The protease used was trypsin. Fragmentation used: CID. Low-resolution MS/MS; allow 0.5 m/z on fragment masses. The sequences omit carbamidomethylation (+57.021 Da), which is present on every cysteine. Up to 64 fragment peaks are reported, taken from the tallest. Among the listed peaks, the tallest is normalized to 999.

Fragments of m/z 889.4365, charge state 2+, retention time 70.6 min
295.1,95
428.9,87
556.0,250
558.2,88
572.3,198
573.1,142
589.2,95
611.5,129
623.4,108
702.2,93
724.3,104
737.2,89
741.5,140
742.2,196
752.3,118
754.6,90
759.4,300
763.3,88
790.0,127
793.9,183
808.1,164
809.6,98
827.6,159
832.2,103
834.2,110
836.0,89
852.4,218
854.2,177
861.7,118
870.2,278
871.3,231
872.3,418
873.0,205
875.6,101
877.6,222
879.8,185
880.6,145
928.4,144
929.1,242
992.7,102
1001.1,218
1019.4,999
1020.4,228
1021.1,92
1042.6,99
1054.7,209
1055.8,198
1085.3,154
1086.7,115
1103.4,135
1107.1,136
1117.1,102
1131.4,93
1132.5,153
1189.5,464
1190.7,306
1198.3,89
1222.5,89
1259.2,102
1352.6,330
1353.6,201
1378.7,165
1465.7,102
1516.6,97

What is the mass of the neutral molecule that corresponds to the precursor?
1776.858 Da, obtained as 2 × (m/z − 1.00728).

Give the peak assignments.
623.4	y5
1019.4	y9
1132.5	y10
1189.5	y11
1352.6	y12
1465.7	y13
589.2	b5
759.4	b7
1042.6	b10
1516.6	b14
295.1	b3-H2O
572.3	b5-NH3
741.5	b7-H2O
742.2	b7-NH3
1020.4	y9 M+1
1190.7	y11 M+1
1353.6	y12 M+1

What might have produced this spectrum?
NPTLYGLPADIMETDK
Certainty: near certain

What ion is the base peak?
The peak at m/z 1019.4 is the ion y9, which here means the last 9 residues (PADIMETDK), charge 1+.

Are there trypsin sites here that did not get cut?
None present.

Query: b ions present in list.
b5, b7, b10 and b14.

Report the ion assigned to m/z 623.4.
It is y5 at m/z 623.4: the last 5 residues (METDK), charge 1+.